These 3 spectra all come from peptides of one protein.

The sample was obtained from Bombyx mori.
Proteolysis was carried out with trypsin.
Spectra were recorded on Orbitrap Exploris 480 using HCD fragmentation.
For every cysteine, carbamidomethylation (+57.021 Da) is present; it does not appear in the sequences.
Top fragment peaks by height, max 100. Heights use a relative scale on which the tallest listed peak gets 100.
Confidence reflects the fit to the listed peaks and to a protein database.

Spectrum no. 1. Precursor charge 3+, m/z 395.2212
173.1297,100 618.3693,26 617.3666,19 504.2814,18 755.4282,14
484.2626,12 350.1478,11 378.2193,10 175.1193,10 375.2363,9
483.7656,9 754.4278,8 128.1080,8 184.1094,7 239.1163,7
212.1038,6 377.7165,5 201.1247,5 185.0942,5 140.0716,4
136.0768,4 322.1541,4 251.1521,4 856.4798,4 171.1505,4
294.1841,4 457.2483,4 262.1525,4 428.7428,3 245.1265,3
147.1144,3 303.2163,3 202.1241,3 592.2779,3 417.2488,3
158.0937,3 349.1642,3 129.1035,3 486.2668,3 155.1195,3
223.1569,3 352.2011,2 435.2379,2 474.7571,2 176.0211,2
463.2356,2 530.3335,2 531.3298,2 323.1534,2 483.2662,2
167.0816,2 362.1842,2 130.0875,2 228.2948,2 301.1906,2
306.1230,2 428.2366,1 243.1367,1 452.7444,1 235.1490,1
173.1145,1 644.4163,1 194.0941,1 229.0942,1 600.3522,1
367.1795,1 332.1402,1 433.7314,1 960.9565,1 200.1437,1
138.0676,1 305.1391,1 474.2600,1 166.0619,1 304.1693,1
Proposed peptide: SIQTHLELSR
How sure: 99%
Peak assignments: 175.1193 = y1; 262.1525 = y2; 375.2363 = y3; 504.2814 = y4; 617.3666 = y5; 754.4278 = y6; 377.7165 = y6^2; 428.2366 = y7^2; 201.1247 = b2; 158.0937 = y1-17; 245.1265 = y2-17; 486.2668 = y4-18; 483.2662 = y8-18^2; 173.1297 = a2; 301.1906 = a3; 223.1569 = internal HL-28; 239.1163 = internal TH; 243.1367 = internal LE; 251.1521 = internal HL; 352.2011 = internal THL

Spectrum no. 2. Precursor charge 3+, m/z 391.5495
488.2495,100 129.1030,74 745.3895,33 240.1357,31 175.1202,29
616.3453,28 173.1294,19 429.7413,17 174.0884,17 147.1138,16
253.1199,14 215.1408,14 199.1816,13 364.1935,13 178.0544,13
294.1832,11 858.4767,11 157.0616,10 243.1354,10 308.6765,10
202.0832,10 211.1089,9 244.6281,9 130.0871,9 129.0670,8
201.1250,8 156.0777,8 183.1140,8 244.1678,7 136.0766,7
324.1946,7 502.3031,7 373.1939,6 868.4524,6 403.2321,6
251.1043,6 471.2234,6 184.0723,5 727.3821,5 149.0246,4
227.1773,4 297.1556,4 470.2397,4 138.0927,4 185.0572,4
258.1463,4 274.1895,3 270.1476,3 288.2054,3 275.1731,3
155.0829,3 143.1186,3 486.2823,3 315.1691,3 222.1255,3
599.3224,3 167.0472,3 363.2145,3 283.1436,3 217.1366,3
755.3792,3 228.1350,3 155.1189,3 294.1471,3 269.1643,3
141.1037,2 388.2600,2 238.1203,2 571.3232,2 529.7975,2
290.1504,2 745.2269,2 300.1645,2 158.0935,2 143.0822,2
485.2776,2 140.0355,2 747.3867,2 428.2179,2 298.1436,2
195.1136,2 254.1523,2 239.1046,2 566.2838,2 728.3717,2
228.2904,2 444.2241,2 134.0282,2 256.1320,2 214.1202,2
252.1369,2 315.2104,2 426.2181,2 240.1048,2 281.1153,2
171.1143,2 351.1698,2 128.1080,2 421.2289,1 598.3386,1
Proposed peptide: NSIIEKPTDR
How sure: 99%
Peak assignments: 175.1202 = y1; 290.1504 = y2; 488.2495 = y4; 244.6281 = y4^2; 616.3453 = y5; 308.6765 = y5^2; 745.3895 = y6; 373.1939 = y6^2; 858.4767 = y7; 429.7413 = y7^2; 486.2823 = y8^2; 529.7975 = y9^2; 202.0832 = b2; 315.1691 = b3; 158.0935 = y1-17; 470.2397 = y4-18; 471.2234 = y4-17; 598.3386 = y5-18; 599.3224 = y5-17; 300.1645 = y5-17^2; 727.3821 = y6-18; 364.1935 = y6-18^2; 421.2289 = y7-17^2; 184.0723 = b2-18; 185.0572 = b2-17; 297.1556 = b3-18; 298.1436 = b3-17; 174.0884 = a2; 173.1294 = internal SI-28; 183.1140 = internal SI-18; 199.1816 = internal II-28; 201.1250 = internal SI; 215.1408 = internal IE-28; 227.1773 = internal II; 240.1357 = internal EK-18; 243.1354 = internal IE; 258.1463 = internal EK

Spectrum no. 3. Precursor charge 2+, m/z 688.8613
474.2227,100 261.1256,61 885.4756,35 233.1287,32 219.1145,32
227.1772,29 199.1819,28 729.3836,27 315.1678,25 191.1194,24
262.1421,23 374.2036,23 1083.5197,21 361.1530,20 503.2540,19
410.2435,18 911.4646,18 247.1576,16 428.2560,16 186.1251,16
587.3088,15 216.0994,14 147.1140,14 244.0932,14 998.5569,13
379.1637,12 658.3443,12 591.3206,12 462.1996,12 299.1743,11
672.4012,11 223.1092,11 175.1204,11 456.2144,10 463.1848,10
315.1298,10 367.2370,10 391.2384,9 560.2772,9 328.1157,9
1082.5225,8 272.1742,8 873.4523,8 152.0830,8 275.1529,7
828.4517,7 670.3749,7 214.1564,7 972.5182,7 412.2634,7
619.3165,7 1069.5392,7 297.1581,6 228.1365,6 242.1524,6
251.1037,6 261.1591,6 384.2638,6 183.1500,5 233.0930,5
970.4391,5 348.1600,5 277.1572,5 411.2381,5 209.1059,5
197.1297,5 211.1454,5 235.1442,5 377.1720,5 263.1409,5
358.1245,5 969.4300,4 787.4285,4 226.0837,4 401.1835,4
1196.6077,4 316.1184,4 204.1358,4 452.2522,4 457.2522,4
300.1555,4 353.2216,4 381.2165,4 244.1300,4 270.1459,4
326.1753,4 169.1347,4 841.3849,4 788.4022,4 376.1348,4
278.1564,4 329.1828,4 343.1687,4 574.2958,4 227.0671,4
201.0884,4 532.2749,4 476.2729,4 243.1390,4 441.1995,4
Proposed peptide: YSQLGVAALPDDK
How sure: 99%
Peak assignments: 147.1140 = y1; 262.1421 = y2; 377.1720 = y3; 474.2227 = y4; 587.3088 = y5; 658.3443 = y6; 729.3836 = y7; 828.4517 = y8; 885.4756 = y9; 998.5569 = y10; 251.1037 = b2; 379.1637 = b3; 244.1300 = y2-18; 456.2144 = y4-18; 233.0930 = b2-18; 361.1530 = b3-18; 223.1092 = a2; 228.1365 = internal GVA; 242.1524 = internal VAA; 299.1743 = internal QLG; 326.1753 = internal LPD; 328.1157 = internal PDD; 329.1828 = internal SQL; 353.2216 = internal AALP; 441.1995 = internal LPDD

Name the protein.
Angiotensin-converting enzyme (BmAcer, Q9NDS8).

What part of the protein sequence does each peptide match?
SIQTHLELSR (73-82), YSQLGVAALPDDK (111-123), NSIIEKPTDR (333-342).

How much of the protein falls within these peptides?
33 of its 648 residues (5%).